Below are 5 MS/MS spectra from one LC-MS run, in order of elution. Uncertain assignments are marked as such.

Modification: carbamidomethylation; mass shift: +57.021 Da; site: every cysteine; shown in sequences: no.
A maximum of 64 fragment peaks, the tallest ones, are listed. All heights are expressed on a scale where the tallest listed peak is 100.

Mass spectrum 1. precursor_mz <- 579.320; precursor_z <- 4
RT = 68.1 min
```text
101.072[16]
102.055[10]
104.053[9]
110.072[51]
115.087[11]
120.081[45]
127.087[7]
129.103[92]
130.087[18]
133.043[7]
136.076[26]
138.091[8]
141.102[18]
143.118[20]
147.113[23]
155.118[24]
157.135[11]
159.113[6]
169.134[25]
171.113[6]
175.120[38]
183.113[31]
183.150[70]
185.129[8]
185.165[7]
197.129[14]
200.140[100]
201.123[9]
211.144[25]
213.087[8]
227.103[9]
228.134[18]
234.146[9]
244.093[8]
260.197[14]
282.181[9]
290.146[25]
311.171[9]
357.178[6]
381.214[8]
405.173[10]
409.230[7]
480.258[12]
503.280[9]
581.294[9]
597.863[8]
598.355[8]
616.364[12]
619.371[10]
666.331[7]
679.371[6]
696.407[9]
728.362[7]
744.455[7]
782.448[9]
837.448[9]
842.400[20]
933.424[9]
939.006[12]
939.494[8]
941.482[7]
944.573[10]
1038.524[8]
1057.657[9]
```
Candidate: NLPLADQGSSHHITVKINELK
Posterior probability: 99%
Fragment annotation:
147.113,y1 +K
260.197,y2 +L
503.280,y4 +NE
616.364,y5 +I
744.455,y6 +K
944.573,y8 +TV
1057.657,y9 +I
597.863,y10++ +H
939.006,y17++
228.134,b2 +NL
129.103,y1-H2O
130.087,y1-NH3
598.355,y5-H2O
837.448,y15-NH3++
200.140,a2
282.181,internal-PLA
357.178,internal-INE
101.072,Imm-Q
102.055,Imm-E
110.072,Imm-H

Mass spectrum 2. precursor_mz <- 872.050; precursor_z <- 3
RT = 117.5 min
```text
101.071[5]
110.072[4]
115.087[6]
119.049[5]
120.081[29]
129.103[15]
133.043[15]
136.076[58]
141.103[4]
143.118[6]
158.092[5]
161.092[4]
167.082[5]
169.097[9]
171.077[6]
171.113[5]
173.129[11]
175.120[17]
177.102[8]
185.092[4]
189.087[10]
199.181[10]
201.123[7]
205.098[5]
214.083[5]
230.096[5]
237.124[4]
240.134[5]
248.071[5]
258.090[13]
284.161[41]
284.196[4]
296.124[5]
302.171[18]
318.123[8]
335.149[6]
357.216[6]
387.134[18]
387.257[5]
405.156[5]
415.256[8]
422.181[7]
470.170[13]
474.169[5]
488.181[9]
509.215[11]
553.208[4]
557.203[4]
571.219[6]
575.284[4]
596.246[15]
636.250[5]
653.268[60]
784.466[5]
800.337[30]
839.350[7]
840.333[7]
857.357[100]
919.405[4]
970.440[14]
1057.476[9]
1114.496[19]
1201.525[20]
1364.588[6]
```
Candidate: TSLLCSPCQTTYSGSLGFGSSSCR as its M+1 isotope
Posterior probability: 85%
Fragment annotation:
175.120,y1 +R
335.149,y2 +C
422.181,y3 +S
509.215,y4 +S
596.246,y5 +S
653.268,y6 +G
800.337,y7 +F
857.357,y8 +G
970.440,y9 +L
1057.476,y10 +S
1114.496,y11 +G
1201.525,y12 +S
1364.588,y13 +Y
189.087,b2 +TS
302.171,b3 +L
415.256,b4 +L
575.284,b5 +C
919.405,b8 +SPC
158.092,y1-NH3
318.123,y2-NH3
405.156,y3-NH3
839.350,y8-H2O
840.333,y8-NH3
171.077,b2-H2O
284.161,b3-H2O
161.092,a2
143.118,internal-LG-CO
167.082,internal-SP-H2O
171.113,internal-LG
173.129,internal-SL-CO
177.102,internal-GF-CO
185.092,internal-SP
201.123,internal-SL
205.098,internal-GF
230.096,internal-PC-CO
248.071,internal-CS
258.090,internal-PC
101.071,Imm-Q
120.081,Imm-F
133.043,Imm-C(cam)
136.076,Imm-Y

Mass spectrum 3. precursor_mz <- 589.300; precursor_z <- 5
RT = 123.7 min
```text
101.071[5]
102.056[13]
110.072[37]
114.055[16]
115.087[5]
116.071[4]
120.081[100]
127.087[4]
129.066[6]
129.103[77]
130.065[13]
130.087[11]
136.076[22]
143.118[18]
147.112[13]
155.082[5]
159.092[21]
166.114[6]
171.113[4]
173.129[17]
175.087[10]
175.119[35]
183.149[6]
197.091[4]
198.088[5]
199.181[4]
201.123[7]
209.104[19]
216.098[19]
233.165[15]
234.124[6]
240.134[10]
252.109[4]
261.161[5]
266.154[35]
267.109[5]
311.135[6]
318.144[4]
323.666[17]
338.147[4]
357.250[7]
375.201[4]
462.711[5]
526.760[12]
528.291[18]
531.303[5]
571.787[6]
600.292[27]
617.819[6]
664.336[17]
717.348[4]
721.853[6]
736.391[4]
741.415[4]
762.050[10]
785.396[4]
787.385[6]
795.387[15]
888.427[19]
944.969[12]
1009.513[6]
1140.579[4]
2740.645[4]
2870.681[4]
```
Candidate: [Acetyl]-ATNFLAHEKIWFDKFKYDDAERR
Posterior probability: 99%
Fragment annotation:
175.119,y1 +R
166.114,y2++ +R
531.303,y4 +AE
266.154,y4++
323.666,y5++ +D
462.711,y7++ +YD
526.760,y8++ +K
600.292,y9++ +F
664.336,y10++ +K
721.853,y11++ +D
795.387,y12++ +F
888.427,y13++ +W
944.969,y14++ +I
785.396,y18+++
114.055,b1 +[Acetyl]-A
197.091,b2-H2O
311.135,b3-H2O
198.088,internal-TN-H2O
209.104,internal-AH
216.098,internal-TN
233.165,internal-FL-CO
261.161,internal-FL
267.109,internal-HE
338.147,internal-AHE
375.201,internal-NFL
102.056,Imm-E
110.072,Imm-H
120.081,Imm-F
136.076,Imm-Y
159.092,Imm-W

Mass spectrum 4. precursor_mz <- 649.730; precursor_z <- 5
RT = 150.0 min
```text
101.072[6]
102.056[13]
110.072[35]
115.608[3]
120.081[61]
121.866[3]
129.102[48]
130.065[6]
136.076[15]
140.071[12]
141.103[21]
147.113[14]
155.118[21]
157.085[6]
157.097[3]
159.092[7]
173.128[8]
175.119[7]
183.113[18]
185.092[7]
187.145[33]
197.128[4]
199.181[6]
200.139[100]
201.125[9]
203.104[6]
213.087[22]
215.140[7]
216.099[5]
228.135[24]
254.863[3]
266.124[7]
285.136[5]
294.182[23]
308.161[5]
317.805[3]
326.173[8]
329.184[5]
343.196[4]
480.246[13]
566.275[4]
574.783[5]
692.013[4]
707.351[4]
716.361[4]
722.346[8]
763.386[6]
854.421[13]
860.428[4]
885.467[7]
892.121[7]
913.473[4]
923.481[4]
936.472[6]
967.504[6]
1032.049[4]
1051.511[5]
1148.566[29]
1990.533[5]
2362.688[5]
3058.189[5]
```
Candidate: NIETIIN[Deamidated]TFHQYSVKLGHPDTLNQGEFK
Posterior probability: 50%
Next best: NIETIINTFHQ[Deamidated]YSVKLGHPDTLNQGEFK (25%); NIETIINTFHQYSVKLGHPDTLNQGEFK as its M+1 isotope (15%)
Fragment annotation, taking the likeliest candidate:
147.113,y1 +K
294.182,y2 +F
480.246,y4 +GE
722.346,y6 +NQ
936.472,y8 +TL
1051.511,y9 +D
1148.566,y10 +P
574.783,y10++
885.467,y16++
854.421,y22+++
892.121,y23+++ +I
228.135,b2 +NI
129.102,y1-H2O
566.275,y10-NH3++
200.139,a2
329.184,a3
185.092,internal-PD-CO
187.145,internal-TI-CO
197.128,internal-TI-H2O
213.087,internal-PD
215.140,internal-TI
266.124,internal-HQ
285.136,internal-FH
101.072,Imm-Q
102.056,Imm-E
110.072,Imm-H
120.081,Imm-F
136.076,Imm-Y

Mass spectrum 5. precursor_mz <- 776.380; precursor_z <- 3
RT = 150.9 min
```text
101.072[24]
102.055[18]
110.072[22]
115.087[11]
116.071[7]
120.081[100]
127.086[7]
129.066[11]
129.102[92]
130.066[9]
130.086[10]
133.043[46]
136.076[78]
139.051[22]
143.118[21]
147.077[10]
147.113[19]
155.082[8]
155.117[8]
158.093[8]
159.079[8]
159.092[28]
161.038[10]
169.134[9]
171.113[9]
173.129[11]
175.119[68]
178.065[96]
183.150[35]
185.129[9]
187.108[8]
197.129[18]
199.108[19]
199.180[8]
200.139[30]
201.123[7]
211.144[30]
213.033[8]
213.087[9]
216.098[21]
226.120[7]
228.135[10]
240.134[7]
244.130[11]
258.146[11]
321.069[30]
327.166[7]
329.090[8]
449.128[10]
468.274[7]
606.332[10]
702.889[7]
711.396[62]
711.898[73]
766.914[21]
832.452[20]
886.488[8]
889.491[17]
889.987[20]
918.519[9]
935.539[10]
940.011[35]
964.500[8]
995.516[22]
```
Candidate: CCQTNIEPIFEGYISALRR
Posterior probability: 90%
Fragment annotation:
175.119,y1 +R
935.539,y8
468.274,y8++
606.332,y10++ +FE
711.396,y12++ +PI
832.452,y14++ +IE
889.491,y15++ +N
940.011,y16++ +T
321.069,b2 +CC
449.128,b3 +Q
158.093,y1-NH3
918.519,y8-NH3
702.889,y12-NH3++
766.914,y13-H2O++
995.516,y17-NH3++
133.043,a1
101.072,Imm-Q
102.055,Imm-E
120.081,Imm-F
136.076,Imm-Y
711.898,y12++ M+1
889.987,y15++ M+1

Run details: The specimen is from Homo sapiens. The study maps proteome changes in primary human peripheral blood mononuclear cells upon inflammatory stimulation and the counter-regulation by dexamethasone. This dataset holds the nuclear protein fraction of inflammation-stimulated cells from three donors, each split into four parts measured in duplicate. The sample: material: peripheral blood mononuclear cells; treatment: inflammatory stimulation; extract: nuclear proteins; method: Q Exactive LC-MS/MS. The peptides come from proteins digested with trypsin. Spectra were acquired by HCD fragmentation.